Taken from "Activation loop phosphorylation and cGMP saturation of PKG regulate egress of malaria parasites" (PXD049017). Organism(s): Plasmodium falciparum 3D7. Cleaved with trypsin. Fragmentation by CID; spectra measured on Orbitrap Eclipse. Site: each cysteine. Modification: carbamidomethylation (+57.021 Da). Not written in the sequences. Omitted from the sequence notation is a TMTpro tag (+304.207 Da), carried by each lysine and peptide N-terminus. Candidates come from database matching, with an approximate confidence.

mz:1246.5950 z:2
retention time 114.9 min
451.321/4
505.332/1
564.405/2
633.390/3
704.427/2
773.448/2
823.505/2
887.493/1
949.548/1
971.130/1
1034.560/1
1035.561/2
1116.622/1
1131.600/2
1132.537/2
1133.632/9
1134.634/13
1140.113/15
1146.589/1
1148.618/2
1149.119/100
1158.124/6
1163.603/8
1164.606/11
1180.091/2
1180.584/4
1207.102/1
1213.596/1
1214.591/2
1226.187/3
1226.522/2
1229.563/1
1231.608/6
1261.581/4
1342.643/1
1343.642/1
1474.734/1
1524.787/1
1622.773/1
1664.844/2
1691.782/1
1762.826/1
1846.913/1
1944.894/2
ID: SIQAS[Phospho]NFEPSGS[Phospho]MQLK
Certainty: 80%
Lower-ranked matches: SIQAS[Phospho]NFEPS[Phospho]GSMQLK (20%)
Source protein: Inner membrane complex protein 1c, putative (PF3D7_1003600, Q8IK01)
Location: 248-263
Species: Plasmodium falciparum
Measured neutral mass: 2491.175 Da
Annotated peaks (first sequence):
y1	451.32
b2	505.33
y2	564.41
b3	633.39
b4	704.43
b5-H3PO4	773.45
y4	823.51
b6-H3PO4	887.49
y6-H3PO4	949.55
b7-H3PO4	1034.56
b7-H3PO4 isotope	1035.56
b7	1132.54
y8-H3PO4	1133.63
y8-H3PO4 isotope	1134.63
b8-H3PO4	1163.60
b8-H3PO4 isotope	1164.61
y8-H2O	1213.60
y8-NH3	1214.59
y8	1231.61
b8	1261.58
y9-H2O	1342.64
y9-H2O isotope	1343.64